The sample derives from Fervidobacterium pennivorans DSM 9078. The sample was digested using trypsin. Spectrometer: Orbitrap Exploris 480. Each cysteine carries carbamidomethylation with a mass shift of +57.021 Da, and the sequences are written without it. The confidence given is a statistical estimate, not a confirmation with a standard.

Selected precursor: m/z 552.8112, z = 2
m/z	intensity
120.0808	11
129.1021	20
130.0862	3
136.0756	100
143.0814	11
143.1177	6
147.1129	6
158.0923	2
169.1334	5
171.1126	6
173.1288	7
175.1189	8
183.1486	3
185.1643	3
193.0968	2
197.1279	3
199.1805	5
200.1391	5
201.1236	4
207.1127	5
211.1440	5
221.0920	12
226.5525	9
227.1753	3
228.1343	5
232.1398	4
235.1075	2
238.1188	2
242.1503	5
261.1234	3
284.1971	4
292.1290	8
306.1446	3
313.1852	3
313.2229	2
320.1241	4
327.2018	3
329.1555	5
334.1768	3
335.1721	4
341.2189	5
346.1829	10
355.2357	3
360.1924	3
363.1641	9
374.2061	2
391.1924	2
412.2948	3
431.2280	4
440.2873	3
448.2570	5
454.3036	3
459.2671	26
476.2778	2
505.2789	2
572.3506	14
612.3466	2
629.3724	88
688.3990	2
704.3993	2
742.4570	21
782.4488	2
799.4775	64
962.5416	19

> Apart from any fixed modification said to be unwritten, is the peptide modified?
Modifications to report: none.

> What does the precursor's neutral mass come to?
The expression (m/z − 1.00728) × 2 evaluates to 1103.608 Da.

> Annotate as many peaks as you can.
- 175.1189: y1 +R
- 232.1398: y2 +G
- 346.1829: y3 +N
- 459.2671: y4 +I
- 572.3506: y5 +I
- 629.3724: y6 +G
- 742.4570: y7 +L
- 799.4775: y8 +G
- 962.5416: y9 +Y
- 143.0814: b2 +AA
- 306.1446: b3 +Y
- 363.1641: b4 +G
- 158.0923: y1-NH3
- 329.1555: y3-NH3
- 612.3466: y6-NH3
- 782.4488: y8-NH3
- 335.1721: a4
- 143.1177: GL-CO internal
- 171.1126: GL internal
- 193.0968: YG-CO internal
- 199.1805: II-CO internal
- 200.1391: IN-CO internal
- 207.1127: AY-CO internal
- 221.0920: YG internal
- 227.1753: II internal
- 228.1343: IN internal
- 235.1075: AY internal
- 284.1971: LGI internal
- 292.1290: AYG internal
- 334.1768: YGL internal
- 341.2189: IIN internal
- 136.0756: immonium Y

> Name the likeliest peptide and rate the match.
AAYGLGIINGR
Estimated confidence: very high, 99%

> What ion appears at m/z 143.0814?
The annotation at m/z 143.0814 is b2, which stands for the first 2 residues (AA), charge 1+.